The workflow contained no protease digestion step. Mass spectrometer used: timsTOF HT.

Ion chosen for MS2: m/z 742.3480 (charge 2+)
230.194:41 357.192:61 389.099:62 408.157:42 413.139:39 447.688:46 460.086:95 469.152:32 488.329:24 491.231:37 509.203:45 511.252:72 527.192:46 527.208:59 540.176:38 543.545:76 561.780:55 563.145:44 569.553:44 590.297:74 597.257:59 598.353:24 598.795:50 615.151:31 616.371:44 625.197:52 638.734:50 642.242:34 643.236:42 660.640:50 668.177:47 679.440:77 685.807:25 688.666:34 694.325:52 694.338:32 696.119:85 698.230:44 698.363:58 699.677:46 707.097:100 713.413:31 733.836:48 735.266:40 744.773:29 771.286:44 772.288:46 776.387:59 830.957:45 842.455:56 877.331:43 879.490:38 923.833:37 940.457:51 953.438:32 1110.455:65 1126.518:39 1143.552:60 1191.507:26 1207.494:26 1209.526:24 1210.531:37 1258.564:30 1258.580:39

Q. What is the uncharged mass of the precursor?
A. By the relation M = (m/z − 1.00728) × 2, M is 1482.681 Da.

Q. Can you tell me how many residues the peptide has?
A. Number of residues: 13.

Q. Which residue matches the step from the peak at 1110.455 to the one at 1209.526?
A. The match is valine (V): gap 99.071, residue mass 99.068.

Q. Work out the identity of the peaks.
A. 616.371 -> y5, 713.413 -> y6 +P, 842.455 -> y7 +E, 1143.552 -> y10 +GED, 1258.580 -> y11 +D, 527.208 -> b5, 642.242 -> b6 +D, 771.286 -> b7 +E, 1110.455 -> b10 +PEL, 1209.526 -> b11 +V, 598.353 -> y5-H2O, 940.457 -> y8-NH3, 1126.518 -> y10-NH3, 509.203 -> b5-H2O, 1191.507 -> b11-H2O, 733.836 -> parent-NH3^2

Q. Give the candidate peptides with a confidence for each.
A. PQDGEDEPELVQK (confidence 99%)

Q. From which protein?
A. ATP-dependent Clp protease proteolytic subunit, mitochondrial (Clpp, O88696), residues 245 to 257.

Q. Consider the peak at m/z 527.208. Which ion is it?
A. The identity of the m/z 527.208 peak is b5: the first 5 residues (PQDGE), charge 1+.

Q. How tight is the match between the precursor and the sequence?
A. Error in ppm: -1.6 (calculated m/z 742.3492).